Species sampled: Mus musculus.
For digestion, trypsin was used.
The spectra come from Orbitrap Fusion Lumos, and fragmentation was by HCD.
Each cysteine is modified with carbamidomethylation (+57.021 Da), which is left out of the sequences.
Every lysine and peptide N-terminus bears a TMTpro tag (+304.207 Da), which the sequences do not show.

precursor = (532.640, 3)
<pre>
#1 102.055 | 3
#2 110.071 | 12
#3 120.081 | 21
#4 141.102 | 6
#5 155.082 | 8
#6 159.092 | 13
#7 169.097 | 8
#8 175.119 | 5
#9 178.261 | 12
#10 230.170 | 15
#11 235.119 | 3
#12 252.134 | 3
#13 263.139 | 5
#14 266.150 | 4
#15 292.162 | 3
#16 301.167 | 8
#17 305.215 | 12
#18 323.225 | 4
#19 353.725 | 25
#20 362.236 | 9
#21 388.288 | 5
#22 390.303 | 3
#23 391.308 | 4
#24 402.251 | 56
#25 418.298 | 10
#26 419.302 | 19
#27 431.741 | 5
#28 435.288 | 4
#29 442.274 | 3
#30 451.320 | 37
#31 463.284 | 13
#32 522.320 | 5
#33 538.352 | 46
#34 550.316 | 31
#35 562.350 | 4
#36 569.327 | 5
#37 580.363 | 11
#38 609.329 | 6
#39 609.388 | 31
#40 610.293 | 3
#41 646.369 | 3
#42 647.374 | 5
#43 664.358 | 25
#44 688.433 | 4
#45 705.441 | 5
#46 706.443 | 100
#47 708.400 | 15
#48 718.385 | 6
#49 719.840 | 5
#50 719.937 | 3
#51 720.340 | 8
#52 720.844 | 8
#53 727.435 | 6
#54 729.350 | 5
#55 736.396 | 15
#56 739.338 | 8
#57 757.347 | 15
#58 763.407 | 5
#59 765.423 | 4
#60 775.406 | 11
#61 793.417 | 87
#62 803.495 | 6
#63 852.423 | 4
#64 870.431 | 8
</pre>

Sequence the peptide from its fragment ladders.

The precursor, m/z 532.640 with charge state 3+, has neutral mass 1594.898 Da.

y ladder from the C-terminus, baseline water + proton = 19.018:
y1 451.320: +432.302 = K(+304.21)
y2 538.352: +87.032 = S
y3 609.388: +71.036 = A
y4 706.443: +97.055 = P
y5 803.495: +97.052 = P
Last y ion to MH+: 792.41 = an unread stretch

Reading the b ions from the N-terminus, with a proton (1.007) as the start:
b1 362.236: +361.229 = G with the terminal +304.21
b2 463.284: +101.048 = T
b3 550.316: +87.032 = S
b4 736.396: +186.080 = W
b5 793.417: +57.021 = G

Peptide match GTSWGPPASK; calc. mass 1594.896 Da.

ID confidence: very high, 99%
Labelled peaks:
451.320 y1
538.352 y2
609.388 y3
706.443 y4
353.725 y4^2
803.495 y5
402.251 y5^2
362.236 b1
463.284 b2
550.316 b3
736.396 b4
793.417 b5
688.433 y4-H2O
609.329 y9-NH3^2
718.385 b4-H2O
775.406 b5-H2O
435.288 a2
522.320 a3
708.400 a4
765.423 a5
141.102 int. PA-CO
155.082 int. GP
169.097 int. PA
252.134 int. GPP
266.150 int. PPA
159.092 imm. W
305.215 tag ion